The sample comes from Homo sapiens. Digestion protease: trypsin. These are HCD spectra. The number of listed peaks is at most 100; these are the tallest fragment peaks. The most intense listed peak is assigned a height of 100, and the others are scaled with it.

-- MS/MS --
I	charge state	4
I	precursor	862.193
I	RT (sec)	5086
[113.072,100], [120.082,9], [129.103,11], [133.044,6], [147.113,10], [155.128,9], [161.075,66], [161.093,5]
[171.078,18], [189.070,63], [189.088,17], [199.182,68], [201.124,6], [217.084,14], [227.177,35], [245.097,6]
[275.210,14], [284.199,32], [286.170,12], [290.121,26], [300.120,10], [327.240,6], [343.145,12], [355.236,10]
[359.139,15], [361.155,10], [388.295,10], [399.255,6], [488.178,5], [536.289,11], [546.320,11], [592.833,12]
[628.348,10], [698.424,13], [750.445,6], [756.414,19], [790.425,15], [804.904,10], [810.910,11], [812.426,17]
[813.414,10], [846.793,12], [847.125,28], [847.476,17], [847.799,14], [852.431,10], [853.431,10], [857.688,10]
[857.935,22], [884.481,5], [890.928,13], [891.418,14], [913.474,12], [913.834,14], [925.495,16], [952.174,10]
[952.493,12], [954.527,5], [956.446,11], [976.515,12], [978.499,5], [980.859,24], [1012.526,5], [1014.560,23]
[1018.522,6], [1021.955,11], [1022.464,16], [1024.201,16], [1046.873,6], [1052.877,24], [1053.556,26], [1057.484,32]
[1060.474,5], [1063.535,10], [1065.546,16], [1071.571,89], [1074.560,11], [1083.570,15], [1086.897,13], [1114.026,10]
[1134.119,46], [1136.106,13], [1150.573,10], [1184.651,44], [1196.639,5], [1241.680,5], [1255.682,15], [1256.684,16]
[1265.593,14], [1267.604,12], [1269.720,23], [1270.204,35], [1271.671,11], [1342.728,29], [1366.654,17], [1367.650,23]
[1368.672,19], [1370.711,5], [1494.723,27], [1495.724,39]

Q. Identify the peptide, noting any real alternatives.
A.
1. GMTSESDSIGLTPGEKSELALSALGGC[+57.0215]VFYLKK: 0.99

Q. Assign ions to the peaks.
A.
imm. F 120.082
y1-18 129.103
imm. C(cam) 133.044
y1 147.113
a2 161.075
b2 189.070
y2 275.210
internal-IGL 284.199
b3 290.121
b4-18 359.139
y3 388.295
y6(2+) 399.255
b5-18 488.178
y9(2+) 536.289
y10(2+) 592.833
y11(2+) 628.348
y5 698.424
y21(3+) 756.414
y24(3+) 846.793
y24(3+) isotope 847.125
precursor-18(4+) 857.688
precursor-17(4+) 857.935
y25(3+) 884.481
y28(3+) 980.859
y8 1014.560
y30(3+) 1052.877
b11-18 1060.474
y9 1071.571
y21(2+) 1134.119
y10 1184.651
y11 1255.682
y11 isotope 1256.684
y12 1342.728

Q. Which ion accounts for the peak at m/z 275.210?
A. m/z 275.210 is due to y2, that is, the last 2 residues (KK), charge 1+.